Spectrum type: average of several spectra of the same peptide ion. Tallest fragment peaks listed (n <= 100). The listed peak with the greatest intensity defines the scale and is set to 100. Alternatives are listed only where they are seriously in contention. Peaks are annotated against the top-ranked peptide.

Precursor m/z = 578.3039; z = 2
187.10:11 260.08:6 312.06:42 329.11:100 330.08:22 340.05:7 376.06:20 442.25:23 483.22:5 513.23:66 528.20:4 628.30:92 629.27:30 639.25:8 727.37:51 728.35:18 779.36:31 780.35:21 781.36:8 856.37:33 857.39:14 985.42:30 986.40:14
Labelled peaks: y3 +PGR (329.11) | y4 +I (442.25) | y5 +A (513.23) | y6 +D (628.30) | y7 +V (727.37) | y8 +E (856.37) | y9 +E (985.42) | b5 (528.20) | y3-17 (312.06) | y6 M+1 (629.27) | y7 M+1 (728.35) | y8 M+1 (857.39) | y9 M+1 (986.40)
Shortlist:
#1 GIEEVDAIPGR: 0.99
Mods: none | Chemical formula: C49H82N14O18 | Calculated mass: 1154.5932 Da | Protein: UDP-N-acetylmuramoyl-L-alanyl-D-glutamate--2,6-diaminopimelate ligase MurE homolog, chloroplastic (MURE, K7WCC7) | Residues: 558-568 | Protein's organism: Zea mays | Residues the ladder does not order: G1-I2, P9-R11

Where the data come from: In terms of species, the sample is from Zea mays. Fragmentation technique: HCD. Fragment tolerance: 0.5 m/z.